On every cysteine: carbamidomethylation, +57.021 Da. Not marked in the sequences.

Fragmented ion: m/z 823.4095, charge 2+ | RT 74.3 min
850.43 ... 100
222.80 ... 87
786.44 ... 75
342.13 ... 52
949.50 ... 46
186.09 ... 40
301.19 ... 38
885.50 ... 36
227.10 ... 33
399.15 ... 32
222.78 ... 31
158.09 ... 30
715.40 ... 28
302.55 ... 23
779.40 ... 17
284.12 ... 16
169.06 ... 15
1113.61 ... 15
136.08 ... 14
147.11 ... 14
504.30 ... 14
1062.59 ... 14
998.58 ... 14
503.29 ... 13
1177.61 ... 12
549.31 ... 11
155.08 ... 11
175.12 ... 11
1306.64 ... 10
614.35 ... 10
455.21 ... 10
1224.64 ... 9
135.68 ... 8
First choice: NAGPEDLVATEAM[+15.9949]LAK
Confidence: secure
Precursor error: +0.9 ppm; Matched intensity: 66%; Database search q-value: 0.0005; Protein match: CBM20 domain-containing protein (KK1_008264, A0A151U892)
Ion assignments:
mz,ion
147.11,y1
549.31,y5
779.40,y7
850.43,y8
949.50,y9
1062.59,y10
1177.61,y11
186.09,b2
614.35,y6-CH4SO
715.40,y7-CH4SO
786.44,y8-CH4SO
885.50,y9-CH4SO
998.58,y10-CH4SO
1113.61,y11-CH4SO
169.06,b2-NH3
158.09,a2
284.12,int GPE
342.13,int PED
399.15,int GPED
455.21,int PEDL

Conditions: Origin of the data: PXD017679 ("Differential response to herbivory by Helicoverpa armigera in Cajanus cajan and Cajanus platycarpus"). Organism: Cajanus cajan. Leaf proteomes of pod borer susceptible Cajanus cajan and resistant wild relative Cajanus platycarpus are compared after Helicoverpa armigera herbivory. The design likely includes control and herbivore-fed leaves at time points such as 96 h. The peptides come from proteins digested with trypsin. The data come from Q Exactive HF.